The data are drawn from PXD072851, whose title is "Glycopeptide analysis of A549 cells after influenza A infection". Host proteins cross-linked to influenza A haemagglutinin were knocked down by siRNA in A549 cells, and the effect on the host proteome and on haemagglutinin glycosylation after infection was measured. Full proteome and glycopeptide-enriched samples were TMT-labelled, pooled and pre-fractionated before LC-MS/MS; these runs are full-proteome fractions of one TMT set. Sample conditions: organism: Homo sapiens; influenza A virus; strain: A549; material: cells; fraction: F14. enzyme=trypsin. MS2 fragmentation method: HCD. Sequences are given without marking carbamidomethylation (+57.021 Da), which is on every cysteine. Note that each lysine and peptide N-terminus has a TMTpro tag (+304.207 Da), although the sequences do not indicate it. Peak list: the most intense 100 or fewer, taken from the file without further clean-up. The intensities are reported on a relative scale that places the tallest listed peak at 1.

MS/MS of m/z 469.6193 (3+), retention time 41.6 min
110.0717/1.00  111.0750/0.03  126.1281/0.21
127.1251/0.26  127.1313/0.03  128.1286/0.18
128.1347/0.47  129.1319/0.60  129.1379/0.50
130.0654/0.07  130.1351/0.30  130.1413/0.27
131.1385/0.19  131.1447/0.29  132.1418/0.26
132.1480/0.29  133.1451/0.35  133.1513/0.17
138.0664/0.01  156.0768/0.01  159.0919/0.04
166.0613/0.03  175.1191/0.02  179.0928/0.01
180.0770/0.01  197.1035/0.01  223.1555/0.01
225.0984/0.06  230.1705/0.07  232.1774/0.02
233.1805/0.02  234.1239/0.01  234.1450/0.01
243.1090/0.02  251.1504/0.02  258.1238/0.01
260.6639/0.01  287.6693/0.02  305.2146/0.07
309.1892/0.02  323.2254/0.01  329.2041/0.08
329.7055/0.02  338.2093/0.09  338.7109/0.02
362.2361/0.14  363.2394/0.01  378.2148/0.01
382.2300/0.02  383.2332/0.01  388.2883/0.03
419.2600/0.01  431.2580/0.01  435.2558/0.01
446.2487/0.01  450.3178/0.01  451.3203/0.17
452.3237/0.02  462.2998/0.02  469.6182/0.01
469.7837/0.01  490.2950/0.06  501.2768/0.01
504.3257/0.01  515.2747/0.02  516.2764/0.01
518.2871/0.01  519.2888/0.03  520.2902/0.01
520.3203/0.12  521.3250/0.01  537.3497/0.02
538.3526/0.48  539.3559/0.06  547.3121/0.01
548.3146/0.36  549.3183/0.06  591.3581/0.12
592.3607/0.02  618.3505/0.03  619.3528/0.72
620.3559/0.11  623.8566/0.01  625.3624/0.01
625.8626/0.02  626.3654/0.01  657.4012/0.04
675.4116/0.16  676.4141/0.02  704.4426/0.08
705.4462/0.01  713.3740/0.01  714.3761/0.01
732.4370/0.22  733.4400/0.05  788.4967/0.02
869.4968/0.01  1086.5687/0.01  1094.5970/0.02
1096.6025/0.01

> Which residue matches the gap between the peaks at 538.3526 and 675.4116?
The interval measures 137.0590 and matches histidine (H), residue mass 137.0589.

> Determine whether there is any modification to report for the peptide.
No, there is none to report.

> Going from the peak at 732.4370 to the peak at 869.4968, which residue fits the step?
The gap equals 137.0598 and corresponds to histidine (H), which has a residue mass of 137.0589.

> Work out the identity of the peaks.
mz,ion
110.07,Imm-H
111.08,Imm-H M+1
126.13,reporter ion
127.13,reporter ion
127.13,reporter ion
128.13,reporter ion
128.13,reporter ion
129.13,reporter ion
129.14,reporter ion
130.14,reporter ion
130.14,reporter ion
131.14,reporter ion
131.14,reporter ion
132.14,reporter ion
132.15,reporter ion
133.15,reporter ion
133.15,reporter ion
159.09,Imm-W
197.10,internal HS-CO
223.16,internal IH-CO
225.10,internal HS
251.15,internal IH
258.12,internal WA
305.21,intact tag
329.20,y3-H2O++
329.71,y3-H2O++ M+1
338.21,y3++
338.71,y3++ M+1
362.24,b1
363.24,b1 M+1
435.26,b5++
451.32,y1
452.32,y1 M+1
469.62,p+++
520.32,a2
521.33,a2 M+1
538.35,y2
539.36,y2 M+1
548.31,b2
549.32,b2 M+1
591.36,a3
592.36,a3 M+1
619.35,b3
620.36,b3 M+1
657.40,y3-H2O
675.41,y3
676.41,y3 M+1
704.44,a4
705.45,a4 M+1
732.44,b4
733.44,b4 M+1
788.50,y4
869.50,b5

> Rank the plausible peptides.
GWAIHSK
Probability: 99%

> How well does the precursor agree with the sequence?
Since the calculated m/z is 469.6182, the error works out to +2.4 ppm.

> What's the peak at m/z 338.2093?
m/z 338.2093 is y3++: the last 3 residues (HSK), charge 2+.